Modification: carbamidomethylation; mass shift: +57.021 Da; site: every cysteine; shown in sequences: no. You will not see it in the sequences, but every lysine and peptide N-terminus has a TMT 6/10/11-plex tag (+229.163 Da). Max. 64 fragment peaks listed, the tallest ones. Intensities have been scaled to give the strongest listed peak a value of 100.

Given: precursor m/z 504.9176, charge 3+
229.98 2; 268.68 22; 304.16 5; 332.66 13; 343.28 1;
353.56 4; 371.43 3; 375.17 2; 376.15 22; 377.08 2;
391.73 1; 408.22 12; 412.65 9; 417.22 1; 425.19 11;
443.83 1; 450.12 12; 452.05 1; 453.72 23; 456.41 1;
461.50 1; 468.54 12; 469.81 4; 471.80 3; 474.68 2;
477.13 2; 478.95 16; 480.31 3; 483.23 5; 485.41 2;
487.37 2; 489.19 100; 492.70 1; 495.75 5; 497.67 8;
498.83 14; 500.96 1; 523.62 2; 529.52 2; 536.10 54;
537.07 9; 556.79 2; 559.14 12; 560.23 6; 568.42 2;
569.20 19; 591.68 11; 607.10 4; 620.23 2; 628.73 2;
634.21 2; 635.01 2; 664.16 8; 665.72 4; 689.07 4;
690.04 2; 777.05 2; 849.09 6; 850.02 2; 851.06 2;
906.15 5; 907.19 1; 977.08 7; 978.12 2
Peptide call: GICECGACK
Probability correct: 99%
PTMs: only the fixed ones | Calculated monoisotopic mass: 1511.7300 Da | Matched intensity: 71% | Cleavages seen: 5 of 8 | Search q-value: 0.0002 | Species: Mus musculus | Neutral mass: 1511.731 Da | Order not fixed by the main ion series: G1-E4
Peaks accounted for: 268.68 y2++ | 304.16 y3++ | 332.66 y4++ | 376.15 y1 | 377.08 y1 isotope | 412.65 y5++ | 425.19 b5++ | 453.72 b6++ | 468.54 y6-NH3++ or y6-H2O++ | 489.19 b7++ | 498.83 precursor-H2O+++ | 536.10 y2 | 537.07 y2 isotope | 569.20 b8++ | 607.10 y3 | 664.16 y4 | 689.07 b4 | 690.04 b4 isotope | 849.09 b5 | 850.02 b5 isotope | 906.15 b6 | 907.19 b6 isotope | 977.08 b7 | 978.12 b7 isotope

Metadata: The sample was prepared from Mus musculus. Protein digestion was performed with trypsin. MS/MS fragmentation: CID. Fragment tolerance: 0.5 m/z.